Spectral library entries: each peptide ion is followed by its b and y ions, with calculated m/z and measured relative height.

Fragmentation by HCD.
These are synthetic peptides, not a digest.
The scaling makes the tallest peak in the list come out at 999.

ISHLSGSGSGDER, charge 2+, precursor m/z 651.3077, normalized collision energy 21
175.119  41 y1 / 304.162  424 y2 / 338.182  362 b3 / 451.266  447 b4 / 476.210  29 y4 / 538.298  197 b5 / 551.250  999 y11++ / 563.242  33 y5 /
594.766  324 y12++ / 620.263  95 y6 / 682.352  71 b7 / 707.295  65 y7 / 764.317  276 y8 / 851.349  657 y9 / 964.433  278 y10 / 998.454  287 b11

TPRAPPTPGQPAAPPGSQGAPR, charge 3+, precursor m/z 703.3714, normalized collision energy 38
172.108  201 y3++ / 175.119  60 y1 / 199.108  43 b2 / 262.153  43 b5++ / 272.172  53 y2 / 355.209  51 b3 / 385.201  223 y8++ / 400.230  65 y4 /
426.246  142 b4 / 433.728  791 y9++ / 469.246  34 y10++ / 502.270  71 b10++ / 523.299  38 b5 / 528.289  33 y5 / 553.291  32 y12++ / 615.321  37 y6 /
620.352  45 b6 / 672.342  143 y7 / 721.399  433 b7 / 769.395  476 y8 / 866.448  999 y9 / 875.473  115 b9 / 877.453  34 y19++ / 937.485  254 y10 /
1003.532  277 b10 / 1008.522  122 y11 / 1105.575  434 y12 / 1171.622  45 b12 / 1242.659  71 b13

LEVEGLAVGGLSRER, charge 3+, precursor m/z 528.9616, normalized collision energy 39
175.119  999 y1 / 243.134  740 b2 / 387.714  89 y7++ / 437.249  163 y8++ / 472.767  181 y9++ / 557.820  679 y11++ / 622.341  767 y12++ / 671.875  891 y13++ /
736.397  215 y14++ / 774.422  175 y7 / 944.527  239 y9

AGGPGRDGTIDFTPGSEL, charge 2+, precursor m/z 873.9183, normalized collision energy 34
129.066  6 b2 / 132.102  23 y1 / 186.087  7 b3 / 261.145  31 y2 / 348.177  48 y3 / 385.183  5 b9++ / 405.198  31 y4 / 441.725  4 b10++ /
496.263  36 b6 / 499.239  51 b11++ / 502.251  999 y5 / 572.773  12 b12++ / 603.298  89 y6 / 611.290  68 b7 / 623.297  22 b13++ / 668.311  12 b8 /
671.823  9 b14++ / 769.359  41 b9 / 882.443  73 b10 / 997.470  590 b11 / 1144.538  147 b12 / 1245.586  432 b13 / 1399.660  20 b15 / 1407.675  10 y13 /
1486.692  15 b16

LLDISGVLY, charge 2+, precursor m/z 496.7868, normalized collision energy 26
182.081  999 y1 / 227.175  99 b2 / 295.165  333 y2 / 342.202  93 b3 / 599.340  106 b6 / 698.408  603 b7 / 811.492  228 b8

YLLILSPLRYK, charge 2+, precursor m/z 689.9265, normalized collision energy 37
147.113  10 y1 / 277.155  999 b2 / 310.176  17 y2 / 338.711  31 y5++ / 382.227  19 y6++ / 390.239  358 b3 / 438.769  11 y7++ / 466.277  23 y3 /
495.311  10 y8++ / 503.323  32 b4 / 551.853  11 y9++ / 579.361  12 y4 / 608.395  3 y10++ / 616.407  1 b5 / 676.414  230 y5 / 703.439  3 b6 /
763.446  407 y6 / 876.530  524 y7 / 989.614  257 y8 / 1069.677  4 b9 / 1102.698  189 y9 / 1215.782  11 y10

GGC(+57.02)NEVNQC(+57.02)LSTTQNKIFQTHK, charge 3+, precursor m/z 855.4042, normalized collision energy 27
115.050  25 b2 / 275.081  176 b3 / 284.172  46 y2 / 385.219  26 y3 / 518.166  147 b5 / 572.317  32 y9++ / 617.235  74 b6 / 622.841  30 y10++ /
660.346  99 y5 / 673.365  52 y11++ / 716.881  183 y12++ / 773.423  169 y13++ / 773.430  169 y6 / 853.438  300 y14++ / 917.467  252 y15++ / 974.489  999 y16++ /
1024.023  641 y17++ / 1088.544  205 y18++ / 1145.566  332 y19++ / 1432.754  42 y12

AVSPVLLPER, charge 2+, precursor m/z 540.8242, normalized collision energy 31
171.113  322 b2 / 175.119  79 y1 / 258.145  142 b3 / 304.162  9 y2 / 355.198  12 b4 / 363.729  11 y6++ / 401.214  514 y3 / 412.255  657 y7++ /
454.266  10 b5 / 455.771  246 y8++ / 514.298  540 y4 / 567.350  11 b6 / 627.382  999 y5 / 680.434  10 b7 / 726.451  390 y6 / 823.504  653 y7 /
910.536  519 y8

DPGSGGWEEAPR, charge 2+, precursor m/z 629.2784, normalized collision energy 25
175.119  47 y1 / 213.087  302 b2 / 270.108  297 b3 / 272.172  348 y2 / 343.209  265 y3 / 357.140  452 b4 / 394.190  14 y6++ / 414.162  202 b5 /
451.212  24 y8++ / 471.183  145 b6 / 472.251  220 y4 / 494.728  13 y9++ / 523.239  117 y10++ / 571.765  834 y11++ / 601.294  439 y5 / 657.263  157 b7 /
786.305  83 b8 / 787.373  231 y6 / 844.395  378 y7 / 901.416  999 y8 / 915.348  95 b9 / 986.385  125 b10 / 988.448  386 y9 / 1045.470  497 y10 /
1083.438  10 b11

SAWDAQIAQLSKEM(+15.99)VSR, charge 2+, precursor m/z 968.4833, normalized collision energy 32
159.076  135 b2 / 175.119  543 y1 / 262.151  111 y2 / 345.156  232 b3 / 361.219  83 y3 / 460.183  423 b4 / 508.255  205 y4 / 531.220  397 b5 /
637.297  122 y5 / 639.348  110 y11++ / 659.278  402 b6 / 738.896  267 y13++ / 765.392  140 y6 / 772.362  254 b7 / 796.409  147 y14++ / 843.400  187 b8 /
852.424  482 y7 / 881.427  92 b16++ / 889.449  196 y15++ / 965.508  399 y8 / 971.458  96 b9 / 1093.567  383 y9 / 1164.604  999 y10 / 1277.688  511 y11 /
1405.747  215 y12